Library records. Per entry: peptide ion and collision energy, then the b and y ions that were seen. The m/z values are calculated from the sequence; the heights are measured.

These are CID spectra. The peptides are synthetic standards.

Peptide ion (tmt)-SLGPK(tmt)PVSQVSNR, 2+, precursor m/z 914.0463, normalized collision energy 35
289.162	4	y2
317.202	18	b1
345.680	7	y6 2+
376.194	55	y3
430.286	29	b2
475.262	7	y4
487.308	20	b3
569.373	11	b7 2+
603.321	4	y5
622.370	4	y9 2+
670.896	46	y10 2+
676.919	16	b9 2+
690.353	41	y6
699.407	79	y11 2+
726.453	14	b10 2+
755.949	70	y12 2+
769.969	16	b11 2+
789.421	16	y7
826.990	41	b12 2+
886.474	100	y8
941.618	43	b5
1038.671	5	b6
1137.740	21	b7
1224.772	7	b8
1243.732	5	y9
1340.785	36	y10
1352.830	12	b9
1397.806	75	y11
1451.899	12	b10
1510.890	18	y12
1652.974	34	b12

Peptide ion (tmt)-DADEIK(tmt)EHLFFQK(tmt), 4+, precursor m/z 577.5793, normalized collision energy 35
326.205	4	y3 2+
376.276	15	y1
399.739	2	y4 2+
456.281	2	y5 2+
466.254	78	b8 3+
504.334	100	y2
524.811	2	y6 2+
531.261	10	b3
550.004	6	y9 3+
552.971	68	b10 3+
565.827	9	b6 2+
593.019	14	y10 3+
630.348	27	b7 2+
631.361	16	y11 3+
644.680	16	b12 3+
651.403	39	y3
660.304	5	b4
698.877	29	b8 2+
755.419	12	b9 2+
798.471	30	y4
828.953	5	b10 2+
911.555	4	y5

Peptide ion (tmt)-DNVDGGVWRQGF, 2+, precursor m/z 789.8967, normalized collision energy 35
345.197	25	b1
459.240	5	b2
507.267	2	y4
558.308	5	b3
614.817	9	b9 2+
673.335	84	b4
678.847	3	b10 2+
693.347	7	y5
707.357	16	b11 2+
730.357	4	b5
849.437	2	y7
886.447	12	b7
906.458	100	y8
1021.485	9	y9
1072.526	4	b8
1120.553	2	y10
1234.596	30	y11